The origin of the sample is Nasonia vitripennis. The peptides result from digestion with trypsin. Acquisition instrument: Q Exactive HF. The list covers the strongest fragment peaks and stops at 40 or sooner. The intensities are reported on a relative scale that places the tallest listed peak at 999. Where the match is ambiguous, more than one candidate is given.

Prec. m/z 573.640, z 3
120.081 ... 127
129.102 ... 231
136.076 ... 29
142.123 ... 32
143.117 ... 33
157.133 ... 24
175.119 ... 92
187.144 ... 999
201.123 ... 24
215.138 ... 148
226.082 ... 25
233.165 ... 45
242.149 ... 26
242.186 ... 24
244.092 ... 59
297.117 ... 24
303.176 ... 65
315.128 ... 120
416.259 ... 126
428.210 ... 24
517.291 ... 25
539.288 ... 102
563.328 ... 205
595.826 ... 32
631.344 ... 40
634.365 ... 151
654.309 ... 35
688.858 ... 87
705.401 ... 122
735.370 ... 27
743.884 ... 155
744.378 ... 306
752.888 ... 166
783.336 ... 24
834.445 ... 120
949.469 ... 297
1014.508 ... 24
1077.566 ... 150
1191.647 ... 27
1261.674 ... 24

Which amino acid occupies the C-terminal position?
Arginine, written R.

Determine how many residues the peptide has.
15 residues in total.

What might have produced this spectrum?
TIQDALKDEAAFLQR
Conf.: almost certain, 99%

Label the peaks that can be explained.
m/z 187.144: a2
m/z 744.378: y13-NH3++
m/z 949.469: y8
m/z 563.328: y4
m/z 752.888: y13++
m/z 743.884: y13-H2O++
m/z 634.365: y5
m/z 1077.566: y9
m/z 215.138: b2
m/z 120.081: imm(F)
m/z 416.259: y3
m/z 705.401: y6
m/z 834.445: y7
m/z 315.128: QDA internal
m/z 539.288: y9++
m/z 175.119: y1
m/z 688.858: y12++
m/z 303.176: y2
m/z 244.092: QD internal
m/z 631.344: y11++
m/z 595.826: y10++
m/z 242.149: IQ internal
m/z 1261.674: y11
m/z 1014.508: b9
m/z 428.210: IQDA internal
m/z 242.186: LK internal

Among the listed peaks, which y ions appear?
y1, y2, y3, y4, y5, y6, y7, y8, y9, y10, y11, y12 and y13.

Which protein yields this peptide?
dynamin GTPase (A0A7M7QNC8), residues 257 to 271; the same sequence is also encoded elsewhere (other genes: 2).